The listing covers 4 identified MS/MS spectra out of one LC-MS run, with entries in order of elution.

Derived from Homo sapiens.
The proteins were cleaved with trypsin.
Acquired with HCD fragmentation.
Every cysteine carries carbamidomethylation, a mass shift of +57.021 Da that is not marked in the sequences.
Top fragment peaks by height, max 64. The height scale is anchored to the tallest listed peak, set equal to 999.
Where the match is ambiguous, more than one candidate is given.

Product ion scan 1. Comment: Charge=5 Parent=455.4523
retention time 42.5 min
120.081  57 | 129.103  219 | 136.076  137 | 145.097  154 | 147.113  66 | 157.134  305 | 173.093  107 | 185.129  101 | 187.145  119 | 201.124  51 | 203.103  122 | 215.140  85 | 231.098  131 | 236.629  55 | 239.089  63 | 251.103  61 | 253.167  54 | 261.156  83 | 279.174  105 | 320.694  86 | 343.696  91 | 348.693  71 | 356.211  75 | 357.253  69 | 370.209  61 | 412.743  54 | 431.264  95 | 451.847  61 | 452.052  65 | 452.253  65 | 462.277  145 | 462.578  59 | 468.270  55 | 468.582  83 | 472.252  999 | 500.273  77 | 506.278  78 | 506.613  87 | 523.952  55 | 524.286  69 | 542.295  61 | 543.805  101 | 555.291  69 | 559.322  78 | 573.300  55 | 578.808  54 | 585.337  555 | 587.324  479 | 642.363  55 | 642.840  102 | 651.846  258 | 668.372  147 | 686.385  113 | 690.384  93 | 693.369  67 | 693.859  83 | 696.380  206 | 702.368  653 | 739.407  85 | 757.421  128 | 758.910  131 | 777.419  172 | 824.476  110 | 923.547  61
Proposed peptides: {"IRSDLTALTESYVKHQGLNK": "99%"}
Error: +3.3 ppm
Explained peaks: 472.25 [b4+] | 702.37 [y12++] | 585.34 [b5+] | 587.32 [y10++] | 157.13 [internal AL-CO] | 651.85 [y11++] | 129.10 [y1-H2O+] | 696.38 [y6+] | 145.10 [internal TA-CO] | 668.37 [b6-H2O+] | 462.28 [y8++] | 136.08 [Imm-Y] | 231.10 [internal TE] | 758.91 [y13++] | 757.42 [b7+] | 203.10 [internal TE-CO] | 187.15 [internal LT-CO] | 686.39 [b6+] | 824.48 [y7+] | 173.09 [internal TA] | 642.84 [y11-H2O++] | 543.81 [y9++] | 185.13 [internal AL] | 431.26 [y4+] | 343.70 [b6++] | 506.61 [y13+++ isotope] | 739.41 [b7-H2O+] | 215.14 [internal LT] | 693.86 [y12-NH3++] | 468.58 [y12+++] | 261.16 [y2+] | 559.32 [y5+] | 506.28 [y13+++] | 348.69 [y6++] | 693.37 [y12-H2O++] | 147.11 [y1+] | 452.25 [prec-H2O^5 2nd isotope] | 452.05 [prec-H2O^5 isotope] | 451.85 [prec-H2O^5] | 370.21 [b7-H2O++] | 542.30 [y5-NH3+] | 923.55 [y8+] | 251.10 [internal SY] | 236.63 [b4++] | 412.74 [y7++] | 578.81 [y10-NH3++] | 253.17 [b2-NH3+]

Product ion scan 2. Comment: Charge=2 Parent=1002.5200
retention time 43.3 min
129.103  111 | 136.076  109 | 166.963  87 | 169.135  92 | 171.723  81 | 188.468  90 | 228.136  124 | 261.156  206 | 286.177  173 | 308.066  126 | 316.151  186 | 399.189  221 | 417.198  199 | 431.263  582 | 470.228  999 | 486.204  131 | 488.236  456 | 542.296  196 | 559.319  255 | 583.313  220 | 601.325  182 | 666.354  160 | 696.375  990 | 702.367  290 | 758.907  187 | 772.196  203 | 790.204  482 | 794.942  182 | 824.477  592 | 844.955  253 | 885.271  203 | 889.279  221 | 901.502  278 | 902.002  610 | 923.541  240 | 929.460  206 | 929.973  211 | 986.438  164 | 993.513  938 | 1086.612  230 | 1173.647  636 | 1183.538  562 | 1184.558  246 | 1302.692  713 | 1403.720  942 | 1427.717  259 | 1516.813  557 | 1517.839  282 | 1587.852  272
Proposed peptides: {"SDLTALTESYVKHQGLNK": "90%"}
Error: -3.5 ppm
Explained peaks: 470.23 [b5-H2O+] | 696.38 [y6+] | 1403.72 [y12+] | 993.51 [prec-H2O++] | 1302.69 [y11+] | 1173.65 [y10+] | 824.48 [y7+] | 431.26 [y4+] | 1516.81 [y13+] | 488.24 [b5+] | 702.37 [b7+] | 901.50 [y16++] | 1587.85 [y14+] | 1427.72 [b13-H2O+] | 559.32 [y5+] | 844.96 [y15++] | 923.54 [y8+] | 1086.61 [y9+] | 399.19 [b4-H2O+] | 583.31 [b6-H2O+] | 261.16 [y2+] | 929.46 [b17++] | 417.20 [b4+] | 542.30 [y5-NH3+] | 758.91 [y13++] | 316.15 [b3+] | 601.33 [b6+] | 286.18 [internal LTA] | 228.14 [internal LN] | 129.10 [y1-H2O+] | 136.08 [Imm-Y]

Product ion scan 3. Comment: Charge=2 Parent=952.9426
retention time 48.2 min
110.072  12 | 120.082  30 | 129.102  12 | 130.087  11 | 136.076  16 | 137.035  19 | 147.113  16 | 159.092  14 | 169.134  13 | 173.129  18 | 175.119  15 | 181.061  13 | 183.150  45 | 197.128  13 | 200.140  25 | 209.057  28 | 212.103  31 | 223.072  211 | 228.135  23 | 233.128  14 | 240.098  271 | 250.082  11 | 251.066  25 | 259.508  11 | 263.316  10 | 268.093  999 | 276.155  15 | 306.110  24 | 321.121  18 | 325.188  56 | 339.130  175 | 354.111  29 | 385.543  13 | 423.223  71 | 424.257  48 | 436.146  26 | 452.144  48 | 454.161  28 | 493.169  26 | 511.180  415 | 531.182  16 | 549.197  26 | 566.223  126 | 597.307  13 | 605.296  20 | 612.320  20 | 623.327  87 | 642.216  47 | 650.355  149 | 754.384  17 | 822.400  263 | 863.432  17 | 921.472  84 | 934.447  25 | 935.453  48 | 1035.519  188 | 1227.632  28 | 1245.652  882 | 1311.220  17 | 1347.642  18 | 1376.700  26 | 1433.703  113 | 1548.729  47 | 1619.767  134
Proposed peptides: {"[+42.0106]-NEADGMPINVGDGGLFEK": "99%"}
Error: +4.4 ppm
Explained peaks: 268.09 [b2-H2O+] | 1245.65 [y12+] | 511.18 [b5-H2O+] | 822.40 [y8+] | 1035.52 [y10+] | 339.13 [b3-H2O+] | 650.36 [y6+] | 1619.77 [y16+] | 1433.70 [y14+] | 623.33 [y12++] | 921.47 [y9+] | 423.22 [y3+] | 325.19 [internal PIN] | 424.26 [internal PINV] | 1548.73 [y15+] | 642.22 [b6-H2O+] | 120.08 [Imm-F] | 1227.63 [y12-H2O+] | 454.16 [b4-H2O+] | 1376.70 [y13+] | 200.14 [internal IN-CO] | 228.14 [internal IN] | 147.11 [y1+] | 276.16 [y2+] | 129.10 [y1-H2O+] | 130.09 [y1-NH3+]

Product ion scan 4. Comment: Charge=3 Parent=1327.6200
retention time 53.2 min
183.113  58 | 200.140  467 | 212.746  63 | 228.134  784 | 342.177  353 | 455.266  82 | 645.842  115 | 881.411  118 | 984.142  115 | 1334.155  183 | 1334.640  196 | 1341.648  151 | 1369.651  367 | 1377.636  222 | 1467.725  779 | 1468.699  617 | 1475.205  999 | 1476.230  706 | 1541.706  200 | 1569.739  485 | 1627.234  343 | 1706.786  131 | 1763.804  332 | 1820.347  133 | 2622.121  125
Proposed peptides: {"NINLDSADGM[+15.9949]PVASTDQWSELTEAERLQENLQAYR": "90%"}
Error: -2.8 ppm
Explained peaks: 228.13 [b2+] | 1467.73 [y25++] | 1569.74 [y27++] | 200.14 [a2+] | 1369.65 [y23++] | 342.18 [b3+] | 1627.23 [y28++] | 1763.80 [y31++] | 1334.16 [y22++] | 1820.35 [y32++] | 645.84 [y10++] | 455.27 [b4+]